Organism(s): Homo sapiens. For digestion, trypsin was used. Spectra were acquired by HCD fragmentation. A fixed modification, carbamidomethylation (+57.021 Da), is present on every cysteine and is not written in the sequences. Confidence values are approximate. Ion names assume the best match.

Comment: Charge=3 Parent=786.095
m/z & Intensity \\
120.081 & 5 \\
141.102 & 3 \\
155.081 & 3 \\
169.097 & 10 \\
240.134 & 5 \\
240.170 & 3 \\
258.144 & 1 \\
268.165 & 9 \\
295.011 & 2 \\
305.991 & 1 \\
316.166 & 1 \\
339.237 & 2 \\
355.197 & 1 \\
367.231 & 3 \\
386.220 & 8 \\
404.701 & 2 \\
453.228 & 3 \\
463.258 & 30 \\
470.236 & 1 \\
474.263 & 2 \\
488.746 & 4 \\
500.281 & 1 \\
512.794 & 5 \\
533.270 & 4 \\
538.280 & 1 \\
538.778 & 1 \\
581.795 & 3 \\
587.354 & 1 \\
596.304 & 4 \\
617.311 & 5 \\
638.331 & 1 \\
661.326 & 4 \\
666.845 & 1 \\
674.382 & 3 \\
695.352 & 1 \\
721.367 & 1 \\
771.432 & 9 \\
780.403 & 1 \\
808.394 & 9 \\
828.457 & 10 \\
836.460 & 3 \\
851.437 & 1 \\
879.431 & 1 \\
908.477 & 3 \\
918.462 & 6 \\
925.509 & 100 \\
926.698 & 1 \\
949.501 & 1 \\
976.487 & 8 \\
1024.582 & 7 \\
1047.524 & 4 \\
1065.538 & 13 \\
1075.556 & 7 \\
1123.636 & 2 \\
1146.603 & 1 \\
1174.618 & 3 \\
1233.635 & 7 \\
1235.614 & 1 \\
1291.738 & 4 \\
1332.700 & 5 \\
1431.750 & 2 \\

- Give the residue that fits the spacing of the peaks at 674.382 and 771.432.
  Measured gap 97.050 versus residue mass 97.053: a match to proline (P).

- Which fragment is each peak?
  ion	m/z
y4	474.263
y5	587.354
y6	674.382
y7	771.432
y7(2+)	386.220
y8	828.457
y9	925.509
y9(2+)	463.258
y10	1024.582
y10(2+)	512.794
y11	1123.636
y13	1291.738
b3	258.144
b4	355.197
b7	596.304
b10	918.462
b11	1065.538
b13	1233.635
b14	1332.700
b15	1431.750
y9-17	908.477
b2-18	169.097
b3-18	240.134
b11-18	1047.524
precursor-17(3+)	780.403
internal GP	155.081
internal PAV	268.165
internal FPA	316.166
internal PAVV	367.231
internal PPQF	470.236
internal PPSGPP	533.270
internal PPQFPA	638.331
immonium F	120.081

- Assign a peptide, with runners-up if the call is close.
  VSAPPSGPPQFPAVVPGPSLEVAR (prob. 0.99)

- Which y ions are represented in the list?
  y4, y5, y6, y7, y8, y9, y10, y11 and y13.

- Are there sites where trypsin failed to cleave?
  None present.